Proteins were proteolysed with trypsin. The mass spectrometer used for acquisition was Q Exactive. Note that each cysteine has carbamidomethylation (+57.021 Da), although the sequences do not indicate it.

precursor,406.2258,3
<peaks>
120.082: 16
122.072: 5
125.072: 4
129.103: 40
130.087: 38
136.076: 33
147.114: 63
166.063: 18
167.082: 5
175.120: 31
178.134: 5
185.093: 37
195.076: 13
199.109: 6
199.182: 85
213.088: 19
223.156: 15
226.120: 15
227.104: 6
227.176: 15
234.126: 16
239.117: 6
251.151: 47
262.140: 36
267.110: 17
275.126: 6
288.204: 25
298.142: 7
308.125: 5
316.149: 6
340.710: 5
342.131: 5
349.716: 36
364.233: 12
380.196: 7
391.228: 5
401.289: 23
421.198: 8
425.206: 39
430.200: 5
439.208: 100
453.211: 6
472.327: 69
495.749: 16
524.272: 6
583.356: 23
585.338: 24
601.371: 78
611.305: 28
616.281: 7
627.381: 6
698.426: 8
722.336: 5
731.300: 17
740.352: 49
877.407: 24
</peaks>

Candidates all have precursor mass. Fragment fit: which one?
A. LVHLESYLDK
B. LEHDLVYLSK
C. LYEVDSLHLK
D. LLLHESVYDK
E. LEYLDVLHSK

Candidate D.

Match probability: 99%
Interpreted peaks: y1-18 (129.103), y1-17 (130.087), Y immonium (136.076), y1 (147.114), a2 (199.182), int LH-28 (223.156), b2 (227.176), int LH (251.151), y2 (262.140), int HE (267.110), int ESV-18 (298.142), int ESV (316.149), int LLH (364.233), int LHE (380.196), y3 (425.206), y7-18(2+) (430.200), y7(2+) (439.208), int HESV (453.211), y8(2+) (495.749), y4 (524.272), y5 (611.305), y6-18 (722.336), y6 (740.352), y7 (877.407)